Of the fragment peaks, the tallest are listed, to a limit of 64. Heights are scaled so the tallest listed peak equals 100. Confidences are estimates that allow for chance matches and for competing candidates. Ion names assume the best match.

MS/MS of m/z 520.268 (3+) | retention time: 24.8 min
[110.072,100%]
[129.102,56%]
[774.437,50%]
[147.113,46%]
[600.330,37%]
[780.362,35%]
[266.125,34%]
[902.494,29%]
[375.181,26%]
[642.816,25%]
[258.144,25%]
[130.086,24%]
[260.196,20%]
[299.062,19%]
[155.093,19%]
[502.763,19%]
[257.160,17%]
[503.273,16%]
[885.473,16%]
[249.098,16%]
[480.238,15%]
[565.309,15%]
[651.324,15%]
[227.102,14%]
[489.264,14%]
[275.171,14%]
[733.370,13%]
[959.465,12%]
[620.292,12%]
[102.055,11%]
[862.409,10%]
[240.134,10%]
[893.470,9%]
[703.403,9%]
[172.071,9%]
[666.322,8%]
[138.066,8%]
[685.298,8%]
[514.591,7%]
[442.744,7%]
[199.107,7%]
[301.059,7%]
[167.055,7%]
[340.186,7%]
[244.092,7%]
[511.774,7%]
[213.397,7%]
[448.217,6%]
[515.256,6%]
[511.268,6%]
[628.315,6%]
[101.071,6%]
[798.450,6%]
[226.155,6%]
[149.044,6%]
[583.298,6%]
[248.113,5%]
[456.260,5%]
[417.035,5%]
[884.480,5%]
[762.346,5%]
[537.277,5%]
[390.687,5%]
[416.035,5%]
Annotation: 147.113 [y1]; 275.171 [y2]; 620.292 [y5]; 733.370 [y6]; 862.409 [y7]; 959.465 [y8]; 480.238 [y8^2]; 375.181 [b3]; 600.330 [b5]; 642.816 [b11^2]; 129.102 [y1-18]; 130.086 [y1-17]; 257.160 [y2-18]; 258.144 [y2-17]; 583.298 [b5-17]; 340.186 [b6-18^2]; 511.774 [b9-18^2]; 514.591 [precursor-17^3]; 101.071 [imm Q]; 102.055 [imm E]
Interpretation: RMSPKPELTEDQK
Estimated confidence: 0.99
Modified residues: none
Elemental formula: C65H111N19O23S
Calculated monoisotopic mass: 1557.7821 Da
Share of listed intensity explained: 38%
Bond coverage: 7 of 12
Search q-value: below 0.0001
Protein: Centrin-2 (Cetn2, Q9R1K9)
Protein positions: 18-30
Measured neutral mass: 1557.782 Da
Residues whose order the peaks leave open: R1-S3, P4-K5, T9-D11

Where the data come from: The biological source of the sample is Mus musculus. Digestion of the proteins employed trypsin. The spectra come from Q Exactive HF, and fragmentation was by HCD.